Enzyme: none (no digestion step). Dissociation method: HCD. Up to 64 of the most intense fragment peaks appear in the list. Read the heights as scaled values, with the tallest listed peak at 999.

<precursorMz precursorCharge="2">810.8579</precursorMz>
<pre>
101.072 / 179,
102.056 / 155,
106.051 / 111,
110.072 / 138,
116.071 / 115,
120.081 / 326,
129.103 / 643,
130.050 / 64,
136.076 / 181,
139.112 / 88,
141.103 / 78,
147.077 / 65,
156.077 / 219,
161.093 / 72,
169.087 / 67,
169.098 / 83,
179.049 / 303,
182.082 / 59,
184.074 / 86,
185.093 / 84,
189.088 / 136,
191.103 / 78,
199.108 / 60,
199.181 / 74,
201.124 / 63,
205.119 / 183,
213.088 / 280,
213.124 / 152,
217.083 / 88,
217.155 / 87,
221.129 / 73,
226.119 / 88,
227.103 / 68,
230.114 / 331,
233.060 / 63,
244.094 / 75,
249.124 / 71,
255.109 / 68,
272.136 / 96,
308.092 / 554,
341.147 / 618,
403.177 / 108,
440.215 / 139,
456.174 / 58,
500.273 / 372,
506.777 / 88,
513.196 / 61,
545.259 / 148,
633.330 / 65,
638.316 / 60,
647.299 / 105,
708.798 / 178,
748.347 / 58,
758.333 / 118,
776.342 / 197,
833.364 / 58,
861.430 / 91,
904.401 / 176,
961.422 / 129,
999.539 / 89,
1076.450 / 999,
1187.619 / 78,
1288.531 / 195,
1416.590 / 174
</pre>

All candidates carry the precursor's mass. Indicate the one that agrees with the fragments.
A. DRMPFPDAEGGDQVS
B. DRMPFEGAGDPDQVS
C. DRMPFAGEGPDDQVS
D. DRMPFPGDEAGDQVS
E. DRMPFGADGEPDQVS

B fits best. Totals of matched b and y ions: 9 for A, 15 for B, 11 for C, 9 for D and 11 for E.

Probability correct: 0.99
Peak identities: y1 +S (106.051), y2 +V (205.119), y5 +PDQ (545.259), b2 +DR (272.136), b3 +M (403.177), b5 +PF (647.299), b6 +E (776.342), b7 +G (833.364), b8 +A (904.401), b9 +G (961.422), b10 +D (1076.450), b12 +PD (1288.531), b13 +Q (1416.590), b13 2+ (708.798), b14 2+ +V (758.333), b2-NH3 (255.109), a6 (748.347), internal AGD (244.094), internal PDQ (341.147), internal PDQV (440.215), internal DPDQ (456.174), imm(Q) (101.072), imm(E) (102.056), imm(F) (120.081)